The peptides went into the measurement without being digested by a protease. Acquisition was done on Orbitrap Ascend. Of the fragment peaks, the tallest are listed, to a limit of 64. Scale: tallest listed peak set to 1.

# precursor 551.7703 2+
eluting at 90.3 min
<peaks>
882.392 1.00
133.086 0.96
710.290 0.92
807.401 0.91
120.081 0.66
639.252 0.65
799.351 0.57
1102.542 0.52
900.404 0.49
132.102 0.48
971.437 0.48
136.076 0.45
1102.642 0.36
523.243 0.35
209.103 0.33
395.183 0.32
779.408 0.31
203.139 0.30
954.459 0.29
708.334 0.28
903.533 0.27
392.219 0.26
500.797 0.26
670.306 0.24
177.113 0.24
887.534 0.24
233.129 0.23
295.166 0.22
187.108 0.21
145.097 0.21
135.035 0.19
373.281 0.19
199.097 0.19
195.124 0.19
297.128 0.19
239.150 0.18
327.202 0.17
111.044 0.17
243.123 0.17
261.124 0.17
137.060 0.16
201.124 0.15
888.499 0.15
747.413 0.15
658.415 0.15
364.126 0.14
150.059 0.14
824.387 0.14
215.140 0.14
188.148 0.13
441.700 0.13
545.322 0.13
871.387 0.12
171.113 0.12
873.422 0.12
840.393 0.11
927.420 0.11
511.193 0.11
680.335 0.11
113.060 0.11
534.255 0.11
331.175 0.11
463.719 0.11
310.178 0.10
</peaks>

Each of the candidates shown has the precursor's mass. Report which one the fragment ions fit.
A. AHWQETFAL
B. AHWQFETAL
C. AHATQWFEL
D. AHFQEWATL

Choice B (AHWQFETAL). Matched b and y ions by option: 7 for A, 9 for B, 3 for C and 4 for D.

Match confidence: near certain, 99%
Ions assigned:
| m/z | ion |
|---|---|
| 882.392 | b(7)-H2O |
| 120.081 | imm(F) |
| 799.351 | b(6) |
| 900.404 | b(7) |
| 132.102 | y(1) |
| 971.437 | b(8) |
| 523.243 | b(4) |
| 209.103 | b(2) |
| 395.183 | b(3) |
| 203.139 | y(2) |
| 670.306 | b(5) |
| 441.700 | b(7)-H2O^2+ |